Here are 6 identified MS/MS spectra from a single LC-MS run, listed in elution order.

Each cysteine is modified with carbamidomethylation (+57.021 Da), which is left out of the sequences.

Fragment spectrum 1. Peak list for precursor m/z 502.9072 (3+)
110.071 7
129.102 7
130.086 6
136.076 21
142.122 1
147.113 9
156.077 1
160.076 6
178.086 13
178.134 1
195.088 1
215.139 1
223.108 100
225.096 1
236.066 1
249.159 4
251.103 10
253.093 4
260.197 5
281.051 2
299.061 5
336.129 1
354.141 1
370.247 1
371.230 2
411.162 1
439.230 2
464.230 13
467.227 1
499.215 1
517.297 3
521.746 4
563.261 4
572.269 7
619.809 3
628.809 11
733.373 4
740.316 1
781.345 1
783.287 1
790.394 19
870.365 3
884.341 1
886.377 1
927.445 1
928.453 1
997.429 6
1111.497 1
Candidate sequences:
1. SYITN[Deamidated]HGSEEQIK 99%
Ions assigned:
imm(H): 110.071
y1-H2O: 129.102
y1-NH3: 130.086
imm(Y): 136.076
y1: 147.113
int HG: 195.088
int IT: 215.139
a2: 223.108
int N[Deamidated]H-CO: 225.096
b2: 251.103
int N[Deamidated]H: 253.093
y2: 260.197
int TN[Deamidated]H-H2O: 336.129
int TN[Deamidated]H: 354.141
y3-H2O: 370.247
y3-NH3: 371.230
int TN[Deamidated]HG: 411.162
y8(2+): 464.230
int ITN[Deamidated]H: 467.227
y4: 517.297
y9(2+): 521.746
y10-H2O(2+): 563.261
y10(2+): 572.269
y11-H2O(2+): 619.809
y11(2+): 628.809
y6: 733.373
y7: 790.394
y8: 927.445

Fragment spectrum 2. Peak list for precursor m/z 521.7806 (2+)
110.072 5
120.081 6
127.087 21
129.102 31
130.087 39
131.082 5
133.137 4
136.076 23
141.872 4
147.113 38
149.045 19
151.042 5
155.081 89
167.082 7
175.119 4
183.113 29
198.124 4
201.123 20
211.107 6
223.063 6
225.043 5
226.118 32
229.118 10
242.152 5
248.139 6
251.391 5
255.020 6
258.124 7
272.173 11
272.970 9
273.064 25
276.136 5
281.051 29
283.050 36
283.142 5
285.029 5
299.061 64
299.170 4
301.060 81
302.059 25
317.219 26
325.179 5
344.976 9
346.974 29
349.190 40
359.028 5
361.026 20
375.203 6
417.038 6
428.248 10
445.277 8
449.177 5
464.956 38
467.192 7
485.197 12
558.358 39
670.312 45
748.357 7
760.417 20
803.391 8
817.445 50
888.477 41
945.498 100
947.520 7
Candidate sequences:
1. PGAGSDLQGIK 99%
Ions assigned:
a2: 127.087
y1-H2O: 129.102
y1-NH3: 130.087
y1: 147.113
b2: 155.081
a3: 198.124
int DL-CO: 201.123
b3: 226.118
int DL: 229.118
b4: 283.142
int LQG: 299.170
y3: 317.219
y4-NH3: 428.248
y4: 445.277
b6-H2O: 467.192
b6: 485.197
y5: 558.358
y7: 760.417
y8: 817.445
y9: 888.477
y10: 945.498

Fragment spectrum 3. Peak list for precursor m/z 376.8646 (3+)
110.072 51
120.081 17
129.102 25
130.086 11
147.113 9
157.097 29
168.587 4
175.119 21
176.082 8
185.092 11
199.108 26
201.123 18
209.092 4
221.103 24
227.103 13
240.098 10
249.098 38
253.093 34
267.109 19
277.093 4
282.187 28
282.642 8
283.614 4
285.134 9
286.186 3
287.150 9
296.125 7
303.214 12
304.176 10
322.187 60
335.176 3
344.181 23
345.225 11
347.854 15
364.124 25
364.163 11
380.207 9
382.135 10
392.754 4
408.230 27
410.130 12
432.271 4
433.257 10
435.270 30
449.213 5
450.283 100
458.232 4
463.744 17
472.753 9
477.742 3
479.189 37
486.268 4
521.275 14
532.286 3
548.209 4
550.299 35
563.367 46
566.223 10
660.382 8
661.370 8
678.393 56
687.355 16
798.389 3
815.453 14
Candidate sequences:
1. SPEHDIFRK 99%
Ions assigned:
imm(H): 110.072
imm(F): 120.081
y1-H2O: 129.102
y1-NH3: 130.086
y1: 147.113
a2: 157.097
b2: 185.092
int PE-CO: 199.108
int PE-H2O: 209.092
int PE: 227.103
int EH-H2O: 249.098
int HD: 253.093
int EH: 267.109
y4(2+): 282.187
b5(2+): 283.614
y2-NH3: 286.186
b3-H2O: 296.125
y2: 303.214
int FR: 304.176
y8(3+): 347.854
int EHD-H2O: 364.124
int PEH: 364.163
int EHD: 382.135
y6(2+): 408.230
y3-H2O: 432.271
y3-NH3: 433.257
y3: 450.283
y7-H2O(2+): 463.744
y7(2+): 472.753
int PEHD: 479.189
y8(2+): 521.275
int DIFR: 532.286
b5-H2O: 548.209
y4: 563.367
b5: 566.223
y5-H2O: 660.382
y5-NH3: 661.370
y5: 678.393
y6: 815.453

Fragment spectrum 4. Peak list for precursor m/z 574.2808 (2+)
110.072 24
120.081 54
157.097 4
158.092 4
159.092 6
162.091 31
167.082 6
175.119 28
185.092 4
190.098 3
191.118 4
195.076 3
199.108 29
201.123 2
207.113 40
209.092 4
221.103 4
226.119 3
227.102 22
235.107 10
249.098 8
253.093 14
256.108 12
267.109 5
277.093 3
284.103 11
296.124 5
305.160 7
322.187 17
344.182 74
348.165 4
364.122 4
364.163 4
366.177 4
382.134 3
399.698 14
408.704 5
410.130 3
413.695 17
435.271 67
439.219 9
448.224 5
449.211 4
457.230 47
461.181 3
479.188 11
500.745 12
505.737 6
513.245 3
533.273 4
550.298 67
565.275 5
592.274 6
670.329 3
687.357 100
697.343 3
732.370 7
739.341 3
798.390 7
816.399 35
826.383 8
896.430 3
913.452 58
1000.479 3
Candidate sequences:
1. FSPEHDIFR 99%
Ions assigned:
imm(H): 110.072
imm(F): 120.081
int SP-CO: 157.097
y1-NH3: 158.092
int SP-H2O: 167.082
y1: 175.119
int SP: 185.092
int PE-CO: 199.108
a2: 207.113
int PE-H2O: 209.092
int PE: 227.102
b2: 235.107
int EH-H2O: 249.098
int HD: 253.093
int EH: 267.109
y2-NH3: 305.160
y2: 322.187
y5(2+): 344.182
int EHD-H2O: 364.122
int PEH: 364.163
int HDI: 366.177
int EHD: 382.134
y6-H2O(2+): 399.698
y6(2+): 408.704
y3: 435.271
y7-H2O(2+): 448.224
y7(2+): 457.230
int PEHD: 479.188
y8(2+): 500.745
int HDIF: 513.245
y4-NH3: 533.273
y4: 550.298
prec-H2O(2+): 565.275
int PEHDI: 592.274
y5-NH3: 670.329
y5: 687.357
int PEHDIF: 739.341
y6-H2O: 798.390
y6: 816.399
y7-NH3: 896.430
y7: 913.452
y8: 1000.479

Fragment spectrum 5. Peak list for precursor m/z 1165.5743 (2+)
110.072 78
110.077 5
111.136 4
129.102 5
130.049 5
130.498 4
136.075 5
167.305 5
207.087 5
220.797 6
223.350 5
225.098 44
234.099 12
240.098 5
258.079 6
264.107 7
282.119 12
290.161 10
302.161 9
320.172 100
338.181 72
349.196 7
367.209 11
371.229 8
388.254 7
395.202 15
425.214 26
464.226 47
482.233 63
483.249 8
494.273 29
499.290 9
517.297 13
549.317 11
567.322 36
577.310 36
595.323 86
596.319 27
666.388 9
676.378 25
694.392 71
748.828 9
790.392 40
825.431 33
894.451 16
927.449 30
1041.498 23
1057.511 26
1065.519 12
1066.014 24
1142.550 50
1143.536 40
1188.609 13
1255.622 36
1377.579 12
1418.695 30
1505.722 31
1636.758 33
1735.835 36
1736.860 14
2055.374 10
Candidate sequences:
1. SIHSGIVMSYITNHGSEEQIK 99%
Ions assigned:
imm(H): 110.072
y1-H2O: 129.102
imm(Y): 136.075
int HS-H2O: 207.087
int HS: 225.098
int HSG-H2O: 264.107
int HSG: 282.119
b3-H2O: 320.172
b3: 338.181
y3-NH3: 371.229
y3: 388.254
int IHSG: 395.202
b4: 425.214
b5-H2O: 464.226
b5: 482.233
y4-H2O: 499.290
y4: 517.297
a6: 567.322
b6-H2O: 577.310
b6: 595.323
a7: 666.388
b7-H2O: 676.378
b7: 694.392
y7: 790.392
b8: 825.431
b9-H2O: 894.451
y8: 927.449
y9: 1041.498
b10-H2O: 1057.511
y19(2+): 1065.519
y19(2+)+i: 1066.014
y10: 1142.550
b11: 1188.609
y11: 1255.622
y12: 1418.695
y13: 1505.722
y14: 1636.758
y15: 1735.835

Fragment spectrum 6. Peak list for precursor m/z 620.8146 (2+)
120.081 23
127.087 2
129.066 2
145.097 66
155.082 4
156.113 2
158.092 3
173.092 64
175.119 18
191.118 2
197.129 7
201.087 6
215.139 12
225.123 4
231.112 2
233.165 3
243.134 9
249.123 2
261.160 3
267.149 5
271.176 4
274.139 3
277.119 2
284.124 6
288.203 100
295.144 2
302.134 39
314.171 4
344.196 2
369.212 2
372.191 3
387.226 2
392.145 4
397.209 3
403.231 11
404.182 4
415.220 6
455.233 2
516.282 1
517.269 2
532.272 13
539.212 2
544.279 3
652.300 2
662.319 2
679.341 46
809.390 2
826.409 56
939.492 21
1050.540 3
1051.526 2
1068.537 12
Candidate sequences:
1. TAELFFEDIR 99%
Ions assigned:
imm(F): 120.081
a2: 145.097
b2-H2O: 155.082
y1-NH3: 158.092
b2: 173.092
y1: 175.119
int AE: 201.087
int EL-CO: 215.139
int EL-H2O: 225.123
int LF-CO: 233.165
int EL: 243.134
int FE-CO: 249.123
int LF: 261.160
int FF-CO: 267.149
y2-NH3: 271.176
a3: 274.139
int FE: 277.119
b3-H2O: 284.124
y2: 288.203
int FF: 295.144
b3: 302.134
int AEL: 314.171
a4: 387.226
int FED: 392.145
b4-H2O: 397.209
y3: 403.231
b4: 415.220
y4: 532.272
int FFED: 539.212
b5-H2O: 544.279
y5-NH3: 662.319
y5: 679.341
y6-NH3: 809.390
y6: 826.409
y7: 939.492
y8: 1068.537

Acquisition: The sample was sourced from Homo sapiens. Tandem mass spectra were obtained by HCD.